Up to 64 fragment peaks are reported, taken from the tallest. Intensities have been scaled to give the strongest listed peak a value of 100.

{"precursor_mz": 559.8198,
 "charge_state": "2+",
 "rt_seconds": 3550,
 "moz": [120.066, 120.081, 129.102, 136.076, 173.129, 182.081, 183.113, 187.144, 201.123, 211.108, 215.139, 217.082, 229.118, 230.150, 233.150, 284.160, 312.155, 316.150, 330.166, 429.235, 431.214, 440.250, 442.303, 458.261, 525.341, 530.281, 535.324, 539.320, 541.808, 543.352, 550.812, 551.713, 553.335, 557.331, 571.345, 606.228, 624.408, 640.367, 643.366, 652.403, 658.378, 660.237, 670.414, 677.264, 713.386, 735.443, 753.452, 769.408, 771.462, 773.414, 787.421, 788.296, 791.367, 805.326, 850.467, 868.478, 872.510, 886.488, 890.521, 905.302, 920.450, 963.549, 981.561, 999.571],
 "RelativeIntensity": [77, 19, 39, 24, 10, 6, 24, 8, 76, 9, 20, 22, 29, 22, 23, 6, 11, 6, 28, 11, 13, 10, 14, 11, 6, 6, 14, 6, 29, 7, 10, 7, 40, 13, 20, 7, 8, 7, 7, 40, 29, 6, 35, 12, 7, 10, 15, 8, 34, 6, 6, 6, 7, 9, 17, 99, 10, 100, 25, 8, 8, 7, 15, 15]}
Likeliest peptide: EVTKLVTDLT, almost certain, 99%
Formula: C49H87N11O18
Bonds covered: 8 of 9
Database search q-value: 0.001
Protein match: Albumin (ALB, P02769)
Protein positions: 253-262
Organism: Bos taurus
Measured neutral mass: 1117.625 Da
Labelled peaks:
* 120.066 = y1
* 201.123 = a2
* 211.108 = b2-18
* 215.139 = y2-18
* 217.082 = internal TD
* 229.118 = b2
* 230.150 = internal TK
* 233.150 = y2
* 312.155 = b3-18
* 316.150 = internal VTD
* 330.166 = b3
* 429.235 = internal LVTD
* 431.214 = y4-18
* 440.250 = b4-18
* 442.303 = internal VTKL
* 458.261 = b4
* 530.281 = y5-18
* 543.352 = a5
* 550.812 = p-18^2
* 553.335 = b5-18
* 571.345 = b5
* 643.366 = y6-18
* 652.403 = b6-18
* 670.414 = b6
* 753.452 = b7-18
* 771.462 = b7
* 868.478 = b8-18
* 872.510 = y8-18
* 886.488 = b8
* 890.521 = y8
* 981.561 = b9-18
* 999.571 = b9

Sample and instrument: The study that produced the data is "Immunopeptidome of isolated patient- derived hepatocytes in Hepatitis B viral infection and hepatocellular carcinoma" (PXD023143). Material from Homo sapiens was analysed. Conditions of this sample: extract: HLA-I bound peptides (immunoprecipitation). Enzyme field: none; sample not digested. For these measurements the instrument was Orbitrap Fusion Lumos and fragmentation was done by HCD.